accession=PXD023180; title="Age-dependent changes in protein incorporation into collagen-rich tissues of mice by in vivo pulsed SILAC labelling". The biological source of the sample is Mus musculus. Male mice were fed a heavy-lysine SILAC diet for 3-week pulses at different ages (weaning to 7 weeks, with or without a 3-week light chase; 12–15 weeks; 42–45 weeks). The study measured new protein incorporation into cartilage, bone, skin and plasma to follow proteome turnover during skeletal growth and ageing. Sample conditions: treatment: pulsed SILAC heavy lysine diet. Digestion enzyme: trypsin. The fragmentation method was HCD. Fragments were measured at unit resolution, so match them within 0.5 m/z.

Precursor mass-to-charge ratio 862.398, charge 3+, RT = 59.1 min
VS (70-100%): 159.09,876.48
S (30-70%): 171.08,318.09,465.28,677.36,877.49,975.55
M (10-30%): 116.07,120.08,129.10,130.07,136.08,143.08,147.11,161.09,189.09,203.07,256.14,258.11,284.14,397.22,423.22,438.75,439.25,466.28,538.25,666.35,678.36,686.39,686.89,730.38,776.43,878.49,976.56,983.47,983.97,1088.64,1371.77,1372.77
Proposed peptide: KEKEHPAGGASGEDASGPGTQ(+0.98)SETAGK at M+1 - very low, 35%; alternatively KEKEHPAGGASGEDASGPGTQSETAGK at M+2 - very low, 20%
Assignments (first sequence): b14³⁺ at 465.28 | y1-NH3 or b2²⁺ at 130.07 | b16²⁺ or y25³⁺ at 776.43 | y1-H2O at 129.10 | y1 at 147.11 | b8²⁺ at 439.25